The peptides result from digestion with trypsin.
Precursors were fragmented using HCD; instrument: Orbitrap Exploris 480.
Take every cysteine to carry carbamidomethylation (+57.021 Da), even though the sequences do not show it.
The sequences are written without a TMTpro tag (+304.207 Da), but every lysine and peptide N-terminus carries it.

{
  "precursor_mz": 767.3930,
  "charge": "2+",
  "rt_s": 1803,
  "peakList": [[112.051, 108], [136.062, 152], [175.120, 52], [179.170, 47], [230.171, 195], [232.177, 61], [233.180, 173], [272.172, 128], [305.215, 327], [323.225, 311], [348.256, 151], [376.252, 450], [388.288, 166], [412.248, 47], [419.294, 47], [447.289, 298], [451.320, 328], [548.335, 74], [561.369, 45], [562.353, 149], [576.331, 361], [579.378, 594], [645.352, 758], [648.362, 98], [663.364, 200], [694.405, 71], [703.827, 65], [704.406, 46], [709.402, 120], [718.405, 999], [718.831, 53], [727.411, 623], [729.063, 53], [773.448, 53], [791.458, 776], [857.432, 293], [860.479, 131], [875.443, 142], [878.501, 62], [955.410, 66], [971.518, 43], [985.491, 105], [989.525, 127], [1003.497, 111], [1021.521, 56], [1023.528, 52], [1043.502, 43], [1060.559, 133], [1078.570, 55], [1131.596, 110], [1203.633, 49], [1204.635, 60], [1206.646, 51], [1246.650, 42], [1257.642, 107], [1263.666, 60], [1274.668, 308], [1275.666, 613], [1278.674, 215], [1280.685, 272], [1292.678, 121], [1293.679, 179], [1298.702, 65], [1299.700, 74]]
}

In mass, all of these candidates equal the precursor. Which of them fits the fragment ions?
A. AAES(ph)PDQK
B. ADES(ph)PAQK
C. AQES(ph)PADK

Choose A, AAES(ph)PDQK. The b and y ion matches total 8 for A, 5 for B and 2 for C.

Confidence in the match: 99%
Peak labels: 305.215 -> cleaved tag, 348.256 -> a1, 376.252 -> b1, 419.294 -> a2, 447.289 -> b2, 451.320 -> y1, 548.335 -> a3, 561.369 -> y2-H2O, 562.353 -> y2-NH3, 576.331 -> b3, 579.378 -> y2, 645.352 -> b4-H3PO4, 694.405 -> y3, 718.405 -> parent-H3PO4^2, 773.448 -> y4-H2O, 791.458 -> y4, 857.432 -> b6-H3PO4, 860.479 -> y5-H3PO4, 955.410 -> b6, 985.491 -> b7-H3PO4, 989.525 -> y6-H3PO4, 1060.559 -> y7-H3PO4